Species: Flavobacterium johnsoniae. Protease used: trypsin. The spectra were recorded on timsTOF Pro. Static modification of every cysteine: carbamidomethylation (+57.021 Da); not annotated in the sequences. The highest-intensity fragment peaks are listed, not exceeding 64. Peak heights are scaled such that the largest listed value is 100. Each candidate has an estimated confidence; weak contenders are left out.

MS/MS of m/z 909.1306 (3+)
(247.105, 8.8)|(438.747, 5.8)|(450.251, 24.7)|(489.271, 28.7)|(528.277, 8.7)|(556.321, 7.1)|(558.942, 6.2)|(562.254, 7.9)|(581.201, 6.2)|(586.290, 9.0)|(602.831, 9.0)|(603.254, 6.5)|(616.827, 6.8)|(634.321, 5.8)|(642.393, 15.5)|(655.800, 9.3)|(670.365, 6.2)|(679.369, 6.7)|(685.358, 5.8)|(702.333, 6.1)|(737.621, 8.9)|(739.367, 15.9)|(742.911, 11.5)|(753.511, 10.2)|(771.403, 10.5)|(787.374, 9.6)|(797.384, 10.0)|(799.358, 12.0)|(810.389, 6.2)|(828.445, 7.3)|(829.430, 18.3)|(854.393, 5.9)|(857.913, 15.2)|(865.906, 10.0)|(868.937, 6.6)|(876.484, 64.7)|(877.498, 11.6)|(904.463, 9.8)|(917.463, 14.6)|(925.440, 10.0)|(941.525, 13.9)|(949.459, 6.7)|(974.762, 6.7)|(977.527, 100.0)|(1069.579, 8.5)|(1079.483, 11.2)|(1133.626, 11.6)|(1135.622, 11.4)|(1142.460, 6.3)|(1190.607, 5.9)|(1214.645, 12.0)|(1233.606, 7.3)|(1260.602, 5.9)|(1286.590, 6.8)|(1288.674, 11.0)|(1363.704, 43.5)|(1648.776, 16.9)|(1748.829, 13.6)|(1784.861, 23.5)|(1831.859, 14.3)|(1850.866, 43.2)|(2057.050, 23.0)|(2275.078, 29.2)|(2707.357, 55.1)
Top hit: NKQWLTGLQYMNDGVTPVMVTTTK
Chance of being right: 0.99
PTMs: none | Calculated monoisotopic mass: 2724.3615 Da | Error: +3.1 ppm | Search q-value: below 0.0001 | Neutral mass: 2724.370 Da | Order taken from the database: N1-L5, G14-V15, P17-V20, T21-K24
Peak labels:
(247.105, 8.8) [?]|(438.747, 5.8) [y8(2+)]|(450.251, 24.7) [y4]|(489.271, 28.7) [y9(2+)]|(528.277, 8.7) [?]|(556.321, 7.1) [int. KQWL]|(558.942, 6.2) [?]|(562.254, 7.9) [?]|(581.201, 6.2) [?]|(586.290, 9.0) [?]|(602.831, 9.0) [?]|(603.254, 6.5) [?]|(616.827, 6.8) [b10(2+)]|(634.321, 5.8) [?]|(642.393, 15.5) [?]|(655.800, 9.3) [?]|(670.365, 6.2) [b5]|(679.369, 6.7) [?]|(685.358, 5.8) [?]|(702.333, 6.1) [?]|(737.621, 8.9) [?]|(739.367, 15.9) [b12(2+)]|(742.911, 11.5) [?]|(753.511, 10.2) [?]|(771.403, 10.5) [b6]|(787.374, 9.6) [?]|(797.384, 10.0) [?]|(799.358, 12.0) [?]|(810.389, 6.2) [?]|(828.445, 7.3) [b7]|(829.430, 18.3) [?]|(854.393, 5.9) [?]|(857.913, 15.2) [?]|(865.906, 10.0) [b15-H2O(2+)]|(868.937, 6.6) [?]|(876.484, 64.7) [y8]|(877.498, 11.6) [?]|(904.463, 9.8) [?]|(917.463, 14.6) [?]|(925.440, 10.0) [b16(2+)]|(941.525, 13.9) [b8]|(949.459, 6.7) [y17(2+)]|(974.762, 6.7) [?]|(977.527, 100.0) [y9]|(1069.579, 8.5) [b9]|(1079.483, 11.2) [?]|(1133.626, 11.6) [y11]|(1135.622, 11.4) [?]|(1142.460, 6.3) [?]|(1190.607, 5.9) [?]|(1214.645, 12.0) [b10-H2O]|(1233.606, 7.3) [y22-NH3(2+)]|(1260.602, 5.9) [?]|(1286.590, 6.8) [?]|(1288.674, 11.0) [?]|(1363.704, 43.5) [b11]|(1648.776, 16.9) [?]|(1748.829, 13.6) [b15]|(1784.861, 23.5) [y16]|(1831.859, 14.3) [b16-H2O]|(1850.866, 43.2) [?]|(2057.050, 23.0) [?]|(2275.078, 29.2) [?]|(2707.357, 55.1) [?]